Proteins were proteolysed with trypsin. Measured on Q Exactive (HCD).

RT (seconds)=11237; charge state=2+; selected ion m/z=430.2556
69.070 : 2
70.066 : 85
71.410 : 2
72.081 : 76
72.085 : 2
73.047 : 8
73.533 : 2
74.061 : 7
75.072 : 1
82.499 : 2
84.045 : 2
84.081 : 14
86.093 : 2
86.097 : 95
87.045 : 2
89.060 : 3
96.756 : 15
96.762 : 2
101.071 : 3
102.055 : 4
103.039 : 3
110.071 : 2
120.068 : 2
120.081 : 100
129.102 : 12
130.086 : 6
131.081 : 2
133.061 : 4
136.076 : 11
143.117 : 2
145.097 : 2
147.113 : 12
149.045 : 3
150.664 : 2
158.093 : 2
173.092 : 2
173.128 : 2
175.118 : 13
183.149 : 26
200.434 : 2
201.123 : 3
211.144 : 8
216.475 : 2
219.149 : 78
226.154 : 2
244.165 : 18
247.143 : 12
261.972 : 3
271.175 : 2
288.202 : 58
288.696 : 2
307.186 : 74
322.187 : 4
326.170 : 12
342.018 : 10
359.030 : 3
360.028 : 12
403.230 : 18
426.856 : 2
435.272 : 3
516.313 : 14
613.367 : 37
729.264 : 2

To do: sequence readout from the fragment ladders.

The neutral mass of the precursor (m/z 430.2556, 2+) is 858.497 Da.

y series, C-terminal end first, starting from the mass of water plus a proton (19.018):
y1 175.118: +156.100 = R
y2 288.202: +113.084 = L/I
y3 403.230: +115.028 = D
y4 516.313: +113.083 = L/I
y5 613.367: +97.054 = P
Subtract the last y ion from the whole peptide (MH+): 246.14 = a gap that fits F + V (order open)

Reading, N- to C-terminus: [246.14]PLDLR (unresolved stretches are given as masses). L stands for leucine or isoleucine, which have the same mass.

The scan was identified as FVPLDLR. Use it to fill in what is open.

FV weighs 246.137, for the gap of 246.14.
The peptide's calculated mass is 858.496 Da.

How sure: 0.98
Assignments:
70.066 → imm(P)
72.081 → imm(V)
86.097 → imm(L/I)
120.081 → imm(F)
158.093 → y1-NH3
175.118 → y1
183.149 → PL-CO internal
211.144 → PL internal
219.149 → a2
247.143 → b2
271.175 → y2-NH3
288.202 → y2
307.186 → y5^2
326.170 → PLD internal
403.230 → y3
516.313 → y4
613.367 → y5